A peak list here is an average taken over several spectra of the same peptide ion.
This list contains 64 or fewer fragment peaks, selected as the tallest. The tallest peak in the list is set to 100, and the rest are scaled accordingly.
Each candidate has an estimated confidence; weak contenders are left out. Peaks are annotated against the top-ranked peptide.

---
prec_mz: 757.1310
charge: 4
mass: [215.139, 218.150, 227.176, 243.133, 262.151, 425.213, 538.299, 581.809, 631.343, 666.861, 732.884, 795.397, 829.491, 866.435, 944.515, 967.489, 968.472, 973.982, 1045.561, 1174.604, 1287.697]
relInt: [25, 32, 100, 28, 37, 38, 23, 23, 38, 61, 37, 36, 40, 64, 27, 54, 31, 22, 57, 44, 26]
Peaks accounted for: y7+ at 866.44, b12++ at 666.86, y8+ at 967.49, b11++ at 631.34, y3+ at 425.21, y2+ at 262.15, y6+ at 795.40, internal LT at 215.14, b10++ at 581.81, y4+ at 538.30
Proposed peptide: IQLRPHC[Carbamidomethyl]SIGVAMFYGDLTAEQLYSR
P(correct): 0.90
Could also be: none in contention
Mods: carbamidomethylation on C7
Calculated monoisotopic mass: 3024.4950 Da
Protein match: Probable cyclic di-GMP phosphodiesterase PdeK (pdeK, P37649)
Protein positions: 354-379
Species: Escherichia coli

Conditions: Source organism: Escherichia coli. The fragmentation method was HCD.